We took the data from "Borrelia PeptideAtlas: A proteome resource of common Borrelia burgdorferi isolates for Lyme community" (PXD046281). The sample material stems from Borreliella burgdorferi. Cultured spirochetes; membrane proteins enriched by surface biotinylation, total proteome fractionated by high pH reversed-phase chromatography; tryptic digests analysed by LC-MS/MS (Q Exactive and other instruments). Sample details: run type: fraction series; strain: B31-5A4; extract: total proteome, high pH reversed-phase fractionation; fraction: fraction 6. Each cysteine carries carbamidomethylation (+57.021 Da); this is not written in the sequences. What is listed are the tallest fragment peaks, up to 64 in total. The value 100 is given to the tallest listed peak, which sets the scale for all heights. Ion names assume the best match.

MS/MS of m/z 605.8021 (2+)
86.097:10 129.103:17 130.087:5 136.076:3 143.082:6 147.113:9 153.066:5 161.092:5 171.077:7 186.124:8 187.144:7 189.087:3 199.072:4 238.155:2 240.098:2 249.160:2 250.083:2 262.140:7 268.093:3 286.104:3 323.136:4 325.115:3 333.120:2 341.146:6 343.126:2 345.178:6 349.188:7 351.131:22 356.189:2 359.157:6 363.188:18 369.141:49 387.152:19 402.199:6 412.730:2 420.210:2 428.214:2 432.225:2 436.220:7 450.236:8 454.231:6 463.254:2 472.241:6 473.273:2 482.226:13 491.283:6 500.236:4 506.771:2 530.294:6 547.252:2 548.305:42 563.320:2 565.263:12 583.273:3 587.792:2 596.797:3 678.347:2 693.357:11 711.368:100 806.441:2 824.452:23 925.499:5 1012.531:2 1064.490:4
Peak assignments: 147.113 y_1 +K, 262.140 y_2 +D, 363.188 y_3 +T, 491.283 y_4 +K, 548.305 y_5 +G, 711.368 y_6 +Y, 356.189 y_6++, 824.452 y_7 +I, 412.730 y_7++, 925.499 y_8 +T, 463.254 y_8++, 1012.531 y_9 +S, 506.771 y_9++, 199.072 b_2 +[Glu->pyro-Glu]-ES, 286.104 b_3 +S, 387.152 b_4 +T, 500.236 b_5 +I, 1064.490 b_10, 129.103 y_1-H2O, 130.087 y_1-NH3, 345.178 y_3-H2O, 473.273 y_4-H2O, 530.294 y_5-H2O, 693.357 y_6-H2O, 806.441 y_7-H2O, 268.093 b_3-H2O, 369.141 b_4-H2O, 482.226 b_5-H2O, 171.077 a_2, 359.157 a_4, 472.241 a_5, 596.797 precursor-H2O++, 161.092 int ST-CO, 186.124 int GK, 189.087 int ST, 349.188 int YGK, 402.199 int GKTD, 450.236 int YGKT, 86.097 immonium L/I, 136.076 immonium Y
Proposed sequence: [Glu->pyro-Glu]-ESSTIYGKTDK
Reliability: 99%
Next best: none
Formula: C52H83N13O20; Calculated mass: 1209.5877 Da; Precursor mass error: +1.6 ppm; Precursor neutral mass: 1209.590 Da; Order taken from the database: E1-S2